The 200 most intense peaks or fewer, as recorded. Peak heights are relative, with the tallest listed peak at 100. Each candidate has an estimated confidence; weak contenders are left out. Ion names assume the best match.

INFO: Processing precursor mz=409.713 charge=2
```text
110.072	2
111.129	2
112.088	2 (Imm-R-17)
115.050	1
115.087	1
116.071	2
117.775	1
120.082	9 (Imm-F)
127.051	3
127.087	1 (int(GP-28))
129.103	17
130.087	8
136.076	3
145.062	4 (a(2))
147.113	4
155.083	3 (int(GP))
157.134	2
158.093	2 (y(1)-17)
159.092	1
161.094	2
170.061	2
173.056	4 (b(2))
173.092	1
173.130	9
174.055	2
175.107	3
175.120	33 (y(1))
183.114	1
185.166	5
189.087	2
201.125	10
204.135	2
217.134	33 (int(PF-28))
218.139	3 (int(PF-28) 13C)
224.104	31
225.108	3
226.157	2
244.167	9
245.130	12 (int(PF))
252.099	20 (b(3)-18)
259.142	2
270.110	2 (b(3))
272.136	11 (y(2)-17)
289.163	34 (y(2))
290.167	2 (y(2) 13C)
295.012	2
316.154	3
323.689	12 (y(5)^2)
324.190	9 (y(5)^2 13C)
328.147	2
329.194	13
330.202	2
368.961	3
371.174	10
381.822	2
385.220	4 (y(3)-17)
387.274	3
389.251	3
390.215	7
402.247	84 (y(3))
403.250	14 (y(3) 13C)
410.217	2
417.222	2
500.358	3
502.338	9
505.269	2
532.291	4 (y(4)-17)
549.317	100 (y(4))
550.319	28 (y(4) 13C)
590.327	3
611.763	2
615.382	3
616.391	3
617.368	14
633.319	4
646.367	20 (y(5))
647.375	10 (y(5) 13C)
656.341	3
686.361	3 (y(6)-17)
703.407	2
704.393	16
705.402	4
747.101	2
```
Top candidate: N(deam)GPFINR, confident
PTMs: deamidation on N1
Share of listed intensity explained: 64%
Bonds covered: 5 of 6
Organism: Homo sapiens
Precursor neutral mass: 817.411 Da

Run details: Taxonomy: Homo sapiens. enzyme=trypsin. The fragments were produced by HCD.